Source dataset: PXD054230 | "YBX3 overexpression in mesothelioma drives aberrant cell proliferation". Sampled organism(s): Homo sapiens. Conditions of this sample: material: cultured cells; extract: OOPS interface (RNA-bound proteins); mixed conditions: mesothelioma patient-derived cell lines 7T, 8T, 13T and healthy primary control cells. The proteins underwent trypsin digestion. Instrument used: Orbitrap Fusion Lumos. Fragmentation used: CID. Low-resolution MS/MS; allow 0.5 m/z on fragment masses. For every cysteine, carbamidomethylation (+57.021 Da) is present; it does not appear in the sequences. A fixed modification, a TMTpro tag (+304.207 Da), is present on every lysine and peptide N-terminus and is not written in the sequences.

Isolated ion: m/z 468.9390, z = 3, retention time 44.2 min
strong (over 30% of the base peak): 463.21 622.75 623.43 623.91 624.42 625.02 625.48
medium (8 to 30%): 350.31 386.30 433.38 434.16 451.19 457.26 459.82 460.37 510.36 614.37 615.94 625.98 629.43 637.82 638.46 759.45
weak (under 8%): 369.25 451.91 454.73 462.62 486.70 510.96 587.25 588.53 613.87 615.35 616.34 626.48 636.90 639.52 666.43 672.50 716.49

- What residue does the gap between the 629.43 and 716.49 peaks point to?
  It works out to 87.06, which fits serine (S) (residue mass 87.03).

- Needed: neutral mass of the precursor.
  Mass (neutral) 1403.795 Da, computed as (m/z − 1.00728) × 3.

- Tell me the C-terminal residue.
  The residue is arginine (R).

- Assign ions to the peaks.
  463.21 -> precursor-H2O+++, 433.38 -> b2, 386.30 -> y4, 510.36 -> b7++, 615.94 -> b10++, 629.43 -> b4, 716.49 -> b5, 369.25 -> y4-NH3

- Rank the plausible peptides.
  {"GAPVSFRPGGR": 0.99}

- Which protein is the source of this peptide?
  Nucleolar MIF4G domain-containing protein 1 (NOM1, Q5C9Z4), residues 69 to 79.

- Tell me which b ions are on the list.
  b2, b4, b5, b7 and b10.

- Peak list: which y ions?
  y4.